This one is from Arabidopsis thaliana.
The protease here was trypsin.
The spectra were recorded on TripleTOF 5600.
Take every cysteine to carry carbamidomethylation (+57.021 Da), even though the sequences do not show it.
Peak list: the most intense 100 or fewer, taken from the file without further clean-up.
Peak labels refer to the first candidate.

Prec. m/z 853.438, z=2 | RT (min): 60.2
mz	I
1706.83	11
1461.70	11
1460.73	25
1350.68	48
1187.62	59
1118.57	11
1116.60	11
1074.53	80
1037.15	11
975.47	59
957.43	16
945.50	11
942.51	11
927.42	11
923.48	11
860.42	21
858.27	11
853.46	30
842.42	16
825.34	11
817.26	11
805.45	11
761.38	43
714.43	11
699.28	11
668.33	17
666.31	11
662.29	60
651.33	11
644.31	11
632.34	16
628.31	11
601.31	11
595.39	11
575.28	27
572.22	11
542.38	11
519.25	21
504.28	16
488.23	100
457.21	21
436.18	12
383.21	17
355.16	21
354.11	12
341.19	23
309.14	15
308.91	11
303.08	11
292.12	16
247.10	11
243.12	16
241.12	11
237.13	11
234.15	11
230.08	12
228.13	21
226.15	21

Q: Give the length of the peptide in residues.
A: 15 residues in total.

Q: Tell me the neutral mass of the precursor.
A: 1704.861 Da = 2 × (m/z − 1.00728).

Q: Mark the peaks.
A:
488.23,y_4
1074.53,y_10
662.29,y_6
1187.62,y_11
975.47,y_9
1350.68,y_12
761.38,y_7
1460.73,y_13-H2O
226.15,internal-PK
228.13,b_2
519.25,b_4
860.42,y_8
632.34,b_5
842.42,y_8-H2O
1461.70,y_13-NH3
945.50,b_8

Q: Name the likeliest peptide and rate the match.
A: {"LNQYLVDVVSSPKED": 0.99}